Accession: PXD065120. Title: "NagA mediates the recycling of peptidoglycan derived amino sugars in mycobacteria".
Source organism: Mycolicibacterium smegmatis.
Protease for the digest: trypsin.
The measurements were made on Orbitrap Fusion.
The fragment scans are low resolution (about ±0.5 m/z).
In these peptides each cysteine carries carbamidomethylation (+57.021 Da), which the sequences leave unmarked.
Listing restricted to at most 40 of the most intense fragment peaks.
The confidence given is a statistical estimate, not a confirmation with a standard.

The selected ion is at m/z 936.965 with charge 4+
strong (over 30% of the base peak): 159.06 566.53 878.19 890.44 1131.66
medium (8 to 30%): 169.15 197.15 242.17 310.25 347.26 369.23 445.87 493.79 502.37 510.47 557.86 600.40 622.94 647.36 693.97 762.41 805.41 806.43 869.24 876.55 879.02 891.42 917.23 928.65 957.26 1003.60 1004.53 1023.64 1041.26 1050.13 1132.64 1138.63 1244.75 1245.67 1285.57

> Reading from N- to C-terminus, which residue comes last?
Lysine (K)

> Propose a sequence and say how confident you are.
FDRLTEQLQILTGMWGTPVGDTFDFAGTHYTVK (0.99)

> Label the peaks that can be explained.
imm W 159.06
y3 347.26
b7²⁺ 445.87
b8²⁺ 502.37
y4 510.47
b9²⁺ 566.53
b10²⁺ 622.94
y5 647.36
y12²⁺ 693.97
b6 762.41
y7 805.41
y7 M+1 806.43
y16-H2O²⁺ 869.24
y8 876.55
y16²⁺ 878.19
b7 890.44
b7 M+1 891.42
b15²⁺ 917.23
y17²⁺ 928.65
y18²⁺ 957.26
b8 1003.60
b8 M+1 1004.53
y9 1023.64
y19-H2O²⁺ 1041.26
y19²⁺ 1050.13
b9 1131.66
b9 M+1 1132.64
y10 1138.63
b10 1244.75
b10 M+1 1245.67
y11 1285.57

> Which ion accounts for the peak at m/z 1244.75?
The ion at m/z 1244.75 is b10, corresponding to the first 10 residues (FDRLTEQLQI), charge 1+.

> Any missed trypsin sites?
Yes, 1; the enzyme did not cut after R3.

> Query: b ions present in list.
b6, b7, b8, b9, b10 and b15.

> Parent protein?
Monooxygenase (MSMEG_0702, A0QQC1), residues 126 to 158.